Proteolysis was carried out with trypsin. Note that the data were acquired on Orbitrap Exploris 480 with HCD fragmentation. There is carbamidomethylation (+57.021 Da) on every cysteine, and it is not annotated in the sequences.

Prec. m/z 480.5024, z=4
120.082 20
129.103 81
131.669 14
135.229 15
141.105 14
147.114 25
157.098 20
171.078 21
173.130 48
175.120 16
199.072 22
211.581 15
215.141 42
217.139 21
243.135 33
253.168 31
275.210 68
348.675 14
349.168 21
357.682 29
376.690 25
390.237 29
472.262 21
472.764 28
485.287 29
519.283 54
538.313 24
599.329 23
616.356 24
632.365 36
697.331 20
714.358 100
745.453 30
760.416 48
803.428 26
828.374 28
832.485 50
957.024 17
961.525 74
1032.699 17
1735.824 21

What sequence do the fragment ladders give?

For the precursor at m/z 480.5024 in charge state 4+, the neutral mass is 1917.980 Da.

y series (read from the C-terminus; start 19.018, water plus a proton):
y1 147.114: +128.096 = K
y2 275.210: +128.096 = K
y3 390.237: +115.027 = D
y4 519.283: +129.046 = E
y5 632.365: +113.082 = L/I
y6 745.453: +113.088 = L/I
y7 832.485: +87.032 = S
y8 961.525: +129.040 = E
From the last y ion to the intact peptide (MH+): 957.46 = an unresolved gap

Beginning at a proton (1.007), read the b ions from the N-terminus:
b 485.287: +484.280 = an unresolved gap
b 599.329: +114.042 = N
b 714.358: +115.029 = D

Joining the ladders at b 714.358 and y 961.525: 244.11 = a mass that would fit F + P, or L/I + M

Partial sequence: <484.280>ND<244.11>ESLLEDKK. L stands for leucine or isoleucine, which have the same mass.

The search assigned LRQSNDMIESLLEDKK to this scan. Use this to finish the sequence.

LRQS weighs 484.276, for the gap of 484.280.
MI weighs 244.125, for the gap of 244.11.
The whole peptide comes to 1917.983 Da, against 1917.980 measured.

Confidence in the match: 99%
Matched peaks: y1-H2O 129.10, y1 147.11, internal-IE-CO 215.14, internal-IE 243.14, b2-NH3 253.17, y2 275.21, b6-H2O^2 348.68, b6-NH3^2 349.17, b6^2 357.68, y3 390.24, y8-H2O^2 472.26, b4 485.29, y4 519.28, b5 599.33, y5 632.37, b6-NH3 697.33, b6 714.36, y6 745.45, b7-NH3 828.37, y7 832.49, y8 961.53